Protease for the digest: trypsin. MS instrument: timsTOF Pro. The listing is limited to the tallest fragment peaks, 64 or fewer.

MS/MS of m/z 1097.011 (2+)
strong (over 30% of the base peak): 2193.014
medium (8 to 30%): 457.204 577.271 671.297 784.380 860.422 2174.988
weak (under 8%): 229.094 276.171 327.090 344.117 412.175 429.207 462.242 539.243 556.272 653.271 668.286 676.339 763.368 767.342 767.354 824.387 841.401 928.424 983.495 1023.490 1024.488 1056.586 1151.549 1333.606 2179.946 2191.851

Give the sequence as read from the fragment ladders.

In neutral form, the 2+ precursor at m/z 1097.011 has a mass of 2192.007 Da.

y ladder from the C-terminus, baseline water + proton = 19.018:
y2 276.171: +257.153 = a gap that may be E + K, or R + T (this step gives no order)
y3 462.242: +186.071 = W
y4 577.271: +115.029 = D
y5 676.339: +99.068 = V
y6 763.368: +87.029 = S
y7 860.422: +97.054 = P
y8 1023.490: +163.068 = Y
y9 1151.549: +128.059 = Q
Gap from the last y ion to MH+: 1041.47 = a gap, left open

Reading the b ions from the N-terminus, with a proton (1.007) as the start:
b2 229.094: +228.087 = a gap that may be M + P, or N + N (this step gives no order)
b3 344.117: +115.023 = D
b4 457.204: +113.087 = L/I
b5 556.272: +99.068 = V
b6 671.297: +115.025 = D
b7 784.380: +113.083 = L/I
b8 841.401: +57.021 = G
b9 928.424: +87.023 = S
b? 1333.606: +405.182 = a gap, left open

Joining the ladders at b 928.424 and y 1151.549: 114.05 = N

Reading, N- to C-terminus: <228.087>DLVDLGSNQYPSVDW<257.153> (unresolved stretches are given as masses). L stands for leucine or isoleucine, which have the same mass.

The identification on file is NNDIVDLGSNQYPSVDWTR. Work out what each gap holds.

The gap of 228.087 is NN, calculated 228.086.
The gap of 257.153 is TR, calculated 257.149.
Peptide mass: 2192.013 Da (calculated).

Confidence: confident
Matched peaks: [(276.17, "y(2) +TR"), (462.24, "y(3) +W"), (577.27, "y(4) +D"), (676.34, "y(5) +V"), (763.37, "y(6) +S"), (860.42, "y(7) +P"), (1023.49, "y(8) +Y"), (1151.55, "y(9) +Q"), (229.09, "b(2) +NN"), (344.12, "b(3) +D"), (457.20, "b(4) +I"), (556.27, "b(5) +V"), (671.30, "b(6) +D"), (784.38, "b(7) +L"), (841.40, "b(8) +G"), (928.42, "b(9) +S"), (1333.61, "b(12) +NQY"), (327.09, "b(3)-NH3"), (539.24, "b(5)-NH3"), (767.35, "b(7)-NH3"), (824.39, "b(8)-NH3"), (429.21, "a(4)"), (2193.01, "parent"), (1024.49, "y(8) isotope")]